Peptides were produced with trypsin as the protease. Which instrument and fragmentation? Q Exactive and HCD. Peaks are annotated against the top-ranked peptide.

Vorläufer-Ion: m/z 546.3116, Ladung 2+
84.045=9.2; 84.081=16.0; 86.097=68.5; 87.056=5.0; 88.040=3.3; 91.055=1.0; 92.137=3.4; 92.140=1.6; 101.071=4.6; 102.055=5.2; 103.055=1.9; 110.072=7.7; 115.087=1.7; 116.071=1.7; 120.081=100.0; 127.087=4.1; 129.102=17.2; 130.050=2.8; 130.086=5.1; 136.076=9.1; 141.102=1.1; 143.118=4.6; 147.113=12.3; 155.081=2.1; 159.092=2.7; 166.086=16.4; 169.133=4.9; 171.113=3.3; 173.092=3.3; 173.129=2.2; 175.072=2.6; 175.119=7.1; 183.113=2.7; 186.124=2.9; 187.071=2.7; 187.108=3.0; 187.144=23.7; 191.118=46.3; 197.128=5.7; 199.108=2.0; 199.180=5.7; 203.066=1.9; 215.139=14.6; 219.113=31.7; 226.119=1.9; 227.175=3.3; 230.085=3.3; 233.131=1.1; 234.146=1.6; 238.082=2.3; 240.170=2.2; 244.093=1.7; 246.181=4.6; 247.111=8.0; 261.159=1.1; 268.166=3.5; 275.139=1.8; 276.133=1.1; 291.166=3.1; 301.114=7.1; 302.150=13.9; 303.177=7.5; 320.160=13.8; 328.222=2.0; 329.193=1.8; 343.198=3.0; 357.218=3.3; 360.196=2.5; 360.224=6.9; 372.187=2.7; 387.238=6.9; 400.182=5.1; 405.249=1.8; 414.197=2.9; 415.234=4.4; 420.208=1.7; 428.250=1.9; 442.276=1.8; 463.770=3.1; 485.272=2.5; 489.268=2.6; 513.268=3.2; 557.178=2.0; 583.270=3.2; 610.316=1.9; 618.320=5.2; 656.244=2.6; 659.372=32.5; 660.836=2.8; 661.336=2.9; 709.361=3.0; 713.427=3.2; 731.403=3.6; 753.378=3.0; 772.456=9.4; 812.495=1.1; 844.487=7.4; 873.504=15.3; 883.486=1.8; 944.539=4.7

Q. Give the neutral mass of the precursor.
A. 1090.609 Da, from (m/z − 1.00728) × 2.

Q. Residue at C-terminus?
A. K (lysine).

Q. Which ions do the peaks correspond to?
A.
  147.113 y1
  246.181 y2
  360.224 y3
  489.268 y4
  659.372 y6
  772.456 y7
  873.504 y8
  944.539 y9
  219.113 b2
  320.160 b3
  129.102 y1-H2O
  130.086 y1-NH3
  343.198 y3-NH3
  428.250 y8-H2O^2+
  463.770 y9-H2O^2+
  302.150 b3-H2O
  415.234 b4-H2O
  191.118 a2
  143.118 internal-LG-CO
  155.081 internal-AT-H2O
  171.113 internal-LG
  173.092 internal-AT
  187.071 internal-GE
  187.144 internal-TL-CO
  197.128 internal-TL-H2O
  199.180 internal-LL-CO
  215.139 internal-TL
  227.175 internal-LL
  244.093 internal-EN
  301.114 internal-GEN
  328.222 internal-TLL
  400.182 internal-GENV
  414.197 internal-LGEN
  84.045 E-H2O immonium
  84.081 K-NH3 immonium
  86.097 L/I immonium
  87.056 N immonium
  102.055 E immonium
  120.081 F immonium

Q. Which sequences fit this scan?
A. FATLLGENVK - confident, 99%
Another precursor seems to contribute: DSGC[Carbamidomethyl]HVIIGLYEGSK, 3+, precursor 545.60. Ions: b2 203.066, y2 234.146, y3 291.166, y4 420.208, b5 557.178, y5 583.270, b6 656.244, y7 753.378